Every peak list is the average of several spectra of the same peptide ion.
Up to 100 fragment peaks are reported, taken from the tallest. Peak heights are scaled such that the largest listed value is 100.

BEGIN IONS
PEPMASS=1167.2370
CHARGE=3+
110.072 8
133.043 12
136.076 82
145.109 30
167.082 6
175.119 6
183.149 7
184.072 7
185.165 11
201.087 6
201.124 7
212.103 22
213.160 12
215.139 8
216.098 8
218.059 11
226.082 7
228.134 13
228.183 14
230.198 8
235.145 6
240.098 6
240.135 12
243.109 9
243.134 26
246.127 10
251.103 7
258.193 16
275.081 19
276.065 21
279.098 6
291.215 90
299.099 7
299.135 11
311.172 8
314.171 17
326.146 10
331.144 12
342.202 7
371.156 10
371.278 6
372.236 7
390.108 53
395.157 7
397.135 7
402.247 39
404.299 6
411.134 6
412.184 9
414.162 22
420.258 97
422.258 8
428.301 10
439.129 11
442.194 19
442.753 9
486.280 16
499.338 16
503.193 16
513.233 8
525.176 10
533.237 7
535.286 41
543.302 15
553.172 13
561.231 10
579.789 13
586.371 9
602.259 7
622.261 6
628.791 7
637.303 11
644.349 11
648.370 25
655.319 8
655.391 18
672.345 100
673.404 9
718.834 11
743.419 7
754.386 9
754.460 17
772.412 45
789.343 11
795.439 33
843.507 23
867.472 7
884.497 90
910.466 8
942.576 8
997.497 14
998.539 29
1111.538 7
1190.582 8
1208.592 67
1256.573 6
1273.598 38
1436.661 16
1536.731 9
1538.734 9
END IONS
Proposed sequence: (+144.10)-LNNGEVINC(+57.02)DYVIEALGC(+57.02)IPNSDFLDEK(+144.10)
Confidence: high, 99%
Molecular formula: C146[13C]6H239N37[15N]2O51S2
Calculated mass: 3498.6891 Da
Matched intensity: 72%
Stretches of unproven order: V6-I7, C9-D10, V12-L16, G17-I19
Fragment matches: 291.215 y_1 +K(+144.10), 420.258 y_2 +E, 535.286 y_3 +D, 648.370 y_4 +L, 795.439 y_5 +F, 910.466 y_6 +D, 997.497 y_7 +S, 1111.538 y_8 +N, 1208.592 y_9 +P, 1538.734 y_12 +GC(+57.02)I, 258.193 b_1 +(+144.10)-L, 372.236 b_2 +N, 486.280 b_3 +N, 543.302 b_4 +G, 672.345 b_5 +E, 884.497 b_7 +VI, 998.539 b_8 +N, 1273.598 b_10 +C(+57.02)D, 1436.661 b_11 +Y, 402.247 y_2-H2O, 1190.582 y_9-H2O, 655.319 b_5-NH3, 754.386 b_6-NH3, 867.472 b_7-NH3, 1256.573 b_10-NH3, 230.198 a_1, 644.349 a_5, 185.165 int(VI-CO), 201.087 int(EA), 212.103 int(PN), 213.160 int(VI), 215.139 int(IE-CO), 218.059 int(GC(+57.02)), 228.134 int(IN), 243.134 int(IE), 251.103 int(DY-CO), 275.081 int(NC(+57.02)), 276.065 int(C(+57.02)D), 279.098 int(DY), 299.135 int(PNS), 314.171 int(IEA), 331.144 int(LGC(+57.02)), 342.202 int(EVI), 390.108 int(NC(+57.02)D), 414.162 int(PNSD), 439.129 int(C(+57.02)DY), 503.193 int(INC(+57.02)D), 553.172 int(NC(+57.02)DY), 561.231 int(PNSDF), 133.043 imm. C(cam), 136.076 imm. Y, 145.109 tag ion

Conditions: In terms of species, the sample is from Plasmodium falciparum. Fragmentation type: HCD.